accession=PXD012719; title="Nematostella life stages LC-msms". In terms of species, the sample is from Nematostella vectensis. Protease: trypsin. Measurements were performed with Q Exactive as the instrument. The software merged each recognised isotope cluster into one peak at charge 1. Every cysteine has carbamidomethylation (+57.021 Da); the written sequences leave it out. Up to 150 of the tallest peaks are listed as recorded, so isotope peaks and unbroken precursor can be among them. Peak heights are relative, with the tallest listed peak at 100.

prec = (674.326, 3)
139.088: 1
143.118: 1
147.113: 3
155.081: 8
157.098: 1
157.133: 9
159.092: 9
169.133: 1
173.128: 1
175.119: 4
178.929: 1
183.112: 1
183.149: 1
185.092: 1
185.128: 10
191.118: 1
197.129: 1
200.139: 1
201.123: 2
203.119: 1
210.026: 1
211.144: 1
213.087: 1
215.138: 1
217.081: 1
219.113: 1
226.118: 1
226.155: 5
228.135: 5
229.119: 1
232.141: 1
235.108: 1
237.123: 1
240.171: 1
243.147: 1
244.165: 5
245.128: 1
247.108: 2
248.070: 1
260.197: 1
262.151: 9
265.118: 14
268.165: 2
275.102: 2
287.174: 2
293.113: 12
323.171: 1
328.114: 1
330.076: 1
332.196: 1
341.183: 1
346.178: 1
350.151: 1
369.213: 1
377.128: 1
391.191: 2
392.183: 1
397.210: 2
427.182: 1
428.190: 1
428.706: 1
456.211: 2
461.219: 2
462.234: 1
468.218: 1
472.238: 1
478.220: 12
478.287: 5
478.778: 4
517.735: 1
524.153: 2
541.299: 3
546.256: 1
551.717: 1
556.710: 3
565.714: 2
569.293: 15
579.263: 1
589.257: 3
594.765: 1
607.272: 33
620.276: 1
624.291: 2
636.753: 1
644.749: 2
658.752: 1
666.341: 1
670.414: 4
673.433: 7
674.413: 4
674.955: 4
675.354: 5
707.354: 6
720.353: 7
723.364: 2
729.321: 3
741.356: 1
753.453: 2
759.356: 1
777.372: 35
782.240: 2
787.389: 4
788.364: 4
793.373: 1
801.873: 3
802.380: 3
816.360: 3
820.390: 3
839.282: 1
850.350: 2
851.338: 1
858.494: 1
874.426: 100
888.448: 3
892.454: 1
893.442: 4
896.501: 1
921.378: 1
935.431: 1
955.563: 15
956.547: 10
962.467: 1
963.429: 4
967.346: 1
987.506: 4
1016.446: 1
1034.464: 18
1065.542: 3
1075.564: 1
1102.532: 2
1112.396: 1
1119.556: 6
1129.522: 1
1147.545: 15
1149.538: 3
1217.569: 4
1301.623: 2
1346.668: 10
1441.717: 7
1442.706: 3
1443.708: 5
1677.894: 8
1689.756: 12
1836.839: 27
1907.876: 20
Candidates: {"IAFSCPKDDLPGIESESR": "very strong"}
Chemical formula: C86H137N23O31S | Cleavages seen: 16 of 17 | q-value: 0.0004 | Stretches of unproven order: P6-K7
Assigned peaks: 155.081 [internal PG], 157.133 [a2], 175.119 [y1], 183.149 [internal LP-28], 185.128 [b2], 191.118 [internal AF-28], 201.123 [internal DL-28], 211.144 [internal LP], 217.081 [internal ES], 219.113 [internal AF], 226.155 [internal PK], 229.119 [internal DL], 235.108 [internal FS], 245.128 [y2-17], 248.070 [internal SC], 262.151 [y2], 268.165 [internal LPG], 332.196 [b3], 341.183 [internal PKD], 391.191 [y3], 397.210 [internal PGIE], 428.706 [y8-18^2], 456.211 [internal PKDD], 472.238 [internal KDDL], 478.220 [y4], 517.735 [b9^2], 569.293 [internal PKDDL], 579.263 [b5], 589.257 [y5-18], 607.272 [y5], 666.341 [internal PKDDLP], 720.353 [y6], 759.356 [y7-18], 777.372 [y7], 787.389 [b7-17], 801.873 [y14^2], 802.380 [y14^2 13C], 874.426 [y8], 987.506 [y9], 1016.446 [b9-18], 1034.464 [b9], 1102.532 [y10], 1119.556 [a10], 1129.522 [b10-18], 1147.545 [b10], 1217.569 [y11], 1301.623 [b12], 1689.756 [y15], 1836.839 [y16], 1907.876 [y17]